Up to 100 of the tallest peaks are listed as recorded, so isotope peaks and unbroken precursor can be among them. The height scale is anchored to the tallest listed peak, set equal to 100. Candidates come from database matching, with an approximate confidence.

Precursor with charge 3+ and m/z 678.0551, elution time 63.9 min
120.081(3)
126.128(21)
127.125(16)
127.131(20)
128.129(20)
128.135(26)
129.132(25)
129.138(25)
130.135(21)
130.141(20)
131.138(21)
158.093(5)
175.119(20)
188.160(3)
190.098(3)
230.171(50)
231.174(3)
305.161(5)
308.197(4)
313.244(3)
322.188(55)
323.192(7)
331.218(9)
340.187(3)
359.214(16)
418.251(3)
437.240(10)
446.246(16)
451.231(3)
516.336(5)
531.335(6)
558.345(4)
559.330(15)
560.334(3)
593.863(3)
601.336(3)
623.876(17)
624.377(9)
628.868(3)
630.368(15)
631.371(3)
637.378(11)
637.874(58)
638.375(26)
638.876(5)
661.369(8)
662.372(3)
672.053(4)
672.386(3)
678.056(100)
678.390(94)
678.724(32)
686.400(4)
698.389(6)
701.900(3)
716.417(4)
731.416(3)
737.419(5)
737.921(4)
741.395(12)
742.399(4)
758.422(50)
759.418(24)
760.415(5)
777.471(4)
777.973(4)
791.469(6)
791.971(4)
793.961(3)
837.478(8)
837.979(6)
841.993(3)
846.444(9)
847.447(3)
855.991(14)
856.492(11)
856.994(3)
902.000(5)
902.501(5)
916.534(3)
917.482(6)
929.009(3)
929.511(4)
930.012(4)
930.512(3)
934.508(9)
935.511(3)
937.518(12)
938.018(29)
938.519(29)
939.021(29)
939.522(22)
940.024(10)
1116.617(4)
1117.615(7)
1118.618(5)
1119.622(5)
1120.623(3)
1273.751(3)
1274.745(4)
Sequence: (tmt)-ESIAESAK(tmt)PPIEFR
Estimated confidence: almost certain, 99%
Modifications: a TMT 6/10/11-plex tag on the N-terminus and a TMT 6/10/11-plex tag on K8
Chemical formula: C86[13C]8H152N20[15N]2O27
Theoretical neutral mass: 2031.1406 Da
Precursor error: +1.4 ppm
Matched intensity: 80%
Bonds covered: 12 of 13
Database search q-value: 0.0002
Protein: Microtubule-associated protein futsch (futsch, Q9W596)
Position in protein: 1694-1707
Taxon: Drosophila melanogaster
Identified fragments: 175.12 (y1), 322.19 (y2), 451.23 (y3), 661.37 (y5), 758.42 (y6), 558.35 (y7 2+), 593.86 (y8 2+), 1273.75 (y9), 637.38 (y9 2+), 701.90 (y10 2+), 737.42 (y11 2+), 793.96 (y12 2+), 837.48 (y13 2+), 359.21 (b1), 446.25 (b2), 559.33 (b3), 630.37 (b4), 846.44 (b6), 917.48 (b7), 1274.75 (b8), 637.87 (b8 2+), 686.40 (b9 2+), 791.47 (b11 2+), 855.99 (b12 2+), 158.09 (y1-NH3), 305.16 (y2-NH3), 741.40 (b5-H2O), 628.87 (b8-H2O 2+), 331.22 (a1), 418.25 (a2), 531.34 (a3), 672.05 (parent-H2O 3+), 678.06 (parent 3+), 308.20 (internal PPI), 340.19 (internal PIE), 437.24 (internal PPIE), 516.34 (internal SAK(tmt)), 120.08 (imm(F)), 230.17 (cleaved tag), 126.13 (tag reporter), 127.13 (tag reporter), 127.13 (tag reporter), 128.13 (tag reporter), 128.14 (tag reporter), 129.13 (tag reporter), 129.14 (tag reporter), 130.14 (tag reporter), 130.14 (tag reporter), 131.14 (tag reporter), 231.17 (cleaved tag 13C), 323.19 (y2 13C), 560.33 (b3 13C), 631.37 (b4 13C), 638.38 (b8 2+ 13C), 638.88 (b8 2+ 13C2), 662.37 (y5 13C), 672.39 (parent-H2O 3+ 13C), 678.39 (parent 3+ 13C), 678.72 (parent 3+ 13C2), 737.92 (y11 2+ 13C), 742.40 (b5-H2O 13C), 759.42 (y6 13C), 760.42 (y6 13C2), 791.97 (b11 2+ 13C), 837.98 (y13 2+ 13C), 847.45 (b6 13C), 856.49 (b12 2+ 13C), 856.99 (b12 2+ 13C2)

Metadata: Sample: Drosophila melanogaster. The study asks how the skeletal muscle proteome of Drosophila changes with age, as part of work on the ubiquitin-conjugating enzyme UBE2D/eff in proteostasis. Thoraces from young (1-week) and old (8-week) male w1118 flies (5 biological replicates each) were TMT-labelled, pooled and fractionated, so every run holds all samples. The sample: run type: fraction series; strain: w1118; material: thorax (skeletal muscle), male; mixed conditions: age 1 week and 8 weeks; fraction: 15. Cleavage enzyme: trypsin. Spectra from Orbitrap Fusion, fragmentation method HCD.